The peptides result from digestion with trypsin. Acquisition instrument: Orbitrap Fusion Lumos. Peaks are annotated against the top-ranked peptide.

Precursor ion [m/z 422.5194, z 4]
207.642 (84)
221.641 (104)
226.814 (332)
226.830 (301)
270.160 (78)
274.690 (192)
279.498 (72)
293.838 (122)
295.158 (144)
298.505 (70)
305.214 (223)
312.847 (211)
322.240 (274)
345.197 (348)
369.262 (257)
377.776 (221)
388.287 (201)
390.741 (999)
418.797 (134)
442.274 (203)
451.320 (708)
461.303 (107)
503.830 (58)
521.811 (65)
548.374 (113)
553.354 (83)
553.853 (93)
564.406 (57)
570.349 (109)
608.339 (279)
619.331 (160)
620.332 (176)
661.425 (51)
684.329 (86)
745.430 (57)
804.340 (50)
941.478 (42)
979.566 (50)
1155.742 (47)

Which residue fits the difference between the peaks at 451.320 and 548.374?
The gap comes to 97.054. The residue that fits is proline (P), residue mass 97.053.

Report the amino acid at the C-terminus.
Lysine, symbol K.

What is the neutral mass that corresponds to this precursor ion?
1686.048 Da, found by subtracting 1.00728 from the m/z and multiplying the difference by 4.

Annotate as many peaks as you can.
451.320 [y1], 548.374 [y2], 274.690 [y2^2+], 369.262 [b1^2+], 418.797 [b2^2+], 570.349 [b5^2+], 503.830 [b4-18^2+], 305.214 [tag ion]

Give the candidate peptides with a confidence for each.
[TMTpro]-K[TMTpro]VSTDPK[TMTpro] - 0.95

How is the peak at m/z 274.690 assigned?
Ion: y2^2+. m/z: 274.690. Corresponds to the last 2 residues (PK), charge 2+.

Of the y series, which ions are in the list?
y1 and y2.

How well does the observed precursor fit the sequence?
From the calculated m/z, 422.5197, an error of -0.7 ppm follows.

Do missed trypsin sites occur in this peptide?
1, after K1.